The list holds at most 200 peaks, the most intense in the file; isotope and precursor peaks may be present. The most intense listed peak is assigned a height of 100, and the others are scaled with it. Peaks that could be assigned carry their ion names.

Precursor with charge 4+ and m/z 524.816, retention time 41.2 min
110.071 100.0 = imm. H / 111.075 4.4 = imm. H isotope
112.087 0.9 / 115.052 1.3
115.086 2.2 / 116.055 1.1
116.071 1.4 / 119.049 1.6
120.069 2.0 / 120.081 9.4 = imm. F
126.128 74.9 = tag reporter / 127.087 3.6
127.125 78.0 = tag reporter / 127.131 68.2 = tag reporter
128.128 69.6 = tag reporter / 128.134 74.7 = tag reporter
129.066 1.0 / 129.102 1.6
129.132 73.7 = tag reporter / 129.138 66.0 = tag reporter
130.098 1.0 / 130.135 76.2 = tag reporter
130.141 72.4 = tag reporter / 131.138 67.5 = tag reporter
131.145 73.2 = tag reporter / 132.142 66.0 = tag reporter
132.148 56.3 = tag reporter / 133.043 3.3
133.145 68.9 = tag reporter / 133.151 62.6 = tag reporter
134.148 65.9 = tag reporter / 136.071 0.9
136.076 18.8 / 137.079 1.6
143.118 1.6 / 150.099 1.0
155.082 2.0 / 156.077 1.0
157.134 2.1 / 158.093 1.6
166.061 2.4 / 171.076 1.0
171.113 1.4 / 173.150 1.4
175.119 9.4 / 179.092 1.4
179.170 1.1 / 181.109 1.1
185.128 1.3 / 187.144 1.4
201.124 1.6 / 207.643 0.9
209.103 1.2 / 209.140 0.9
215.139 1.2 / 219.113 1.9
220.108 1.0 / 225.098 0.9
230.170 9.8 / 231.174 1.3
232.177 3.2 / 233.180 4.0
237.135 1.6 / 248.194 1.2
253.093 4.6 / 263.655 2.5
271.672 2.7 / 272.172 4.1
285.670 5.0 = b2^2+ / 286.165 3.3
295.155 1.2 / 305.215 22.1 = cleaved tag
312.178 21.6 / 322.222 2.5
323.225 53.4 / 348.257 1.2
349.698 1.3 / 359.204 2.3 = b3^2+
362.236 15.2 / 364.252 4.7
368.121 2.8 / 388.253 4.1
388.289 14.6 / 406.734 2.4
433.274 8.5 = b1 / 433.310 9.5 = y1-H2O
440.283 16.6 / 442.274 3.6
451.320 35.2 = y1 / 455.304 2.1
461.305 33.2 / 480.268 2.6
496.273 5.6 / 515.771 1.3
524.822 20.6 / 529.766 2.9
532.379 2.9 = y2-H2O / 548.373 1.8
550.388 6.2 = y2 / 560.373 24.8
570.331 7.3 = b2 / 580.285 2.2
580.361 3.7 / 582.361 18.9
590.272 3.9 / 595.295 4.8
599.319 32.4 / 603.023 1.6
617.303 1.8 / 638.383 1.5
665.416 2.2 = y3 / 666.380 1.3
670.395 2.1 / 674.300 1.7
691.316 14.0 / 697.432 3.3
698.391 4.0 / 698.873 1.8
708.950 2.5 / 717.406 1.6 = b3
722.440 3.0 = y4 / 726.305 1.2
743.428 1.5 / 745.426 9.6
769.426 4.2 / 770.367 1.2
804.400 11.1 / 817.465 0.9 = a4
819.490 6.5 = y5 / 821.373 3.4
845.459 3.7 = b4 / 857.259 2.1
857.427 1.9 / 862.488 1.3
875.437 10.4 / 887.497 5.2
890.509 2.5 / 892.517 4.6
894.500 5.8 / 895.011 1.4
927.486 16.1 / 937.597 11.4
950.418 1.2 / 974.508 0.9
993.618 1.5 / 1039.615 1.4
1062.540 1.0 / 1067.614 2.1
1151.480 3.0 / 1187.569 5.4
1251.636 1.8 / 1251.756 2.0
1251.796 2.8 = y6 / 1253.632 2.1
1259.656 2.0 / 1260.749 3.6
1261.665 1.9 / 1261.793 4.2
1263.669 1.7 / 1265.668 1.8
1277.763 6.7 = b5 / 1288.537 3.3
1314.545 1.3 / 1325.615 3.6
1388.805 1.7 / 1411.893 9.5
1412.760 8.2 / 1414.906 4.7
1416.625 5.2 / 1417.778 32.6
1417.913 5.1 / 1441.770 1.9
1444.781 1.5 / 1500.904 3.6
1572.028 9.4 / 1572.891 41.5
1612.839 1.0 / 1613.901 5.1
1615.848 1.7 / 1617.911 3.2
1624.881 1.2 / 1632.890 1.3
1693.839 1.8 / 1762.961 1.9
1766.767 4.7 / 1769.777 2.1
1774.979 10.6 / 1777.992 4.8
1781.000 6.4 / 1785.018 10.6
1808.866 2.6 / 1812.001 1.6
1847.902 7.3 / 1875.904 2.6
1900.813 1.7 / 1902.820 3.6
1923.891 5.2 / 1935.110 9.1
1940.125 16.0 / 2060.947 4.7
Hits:
  [+304.2071]-QHFQK[+304.2071]PGN[+0.9840]VK[+304.2071] - 99%
PTMs: a TMTpro tag on the N-terminus, a TMTpro tag on K5, deamidation on N8 and a TMTpro tag on K10
Chemical formula: C77[13C]21H157N19[15N]6O24
Calculated mass: 2095.2360 Da
Matched intensity: 62%
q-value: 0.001
Protein match: MICOS complex subunit (Apoo, M0R7V3)
Organism: Rattus norvegicus

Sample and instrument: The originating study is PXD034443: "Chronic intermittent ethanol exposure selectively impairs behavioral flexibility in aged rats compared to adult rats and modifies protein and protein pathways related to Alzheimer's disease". Origin (species): Rattus norvegicus. Conditions of this sample: material: hippocampus; time: young adult (8 weeks old at start); tmt mix: ethanol gavage and water gavage rats; fraction: 11. The protease here was trypsin. Spectra from Q Exactive HF.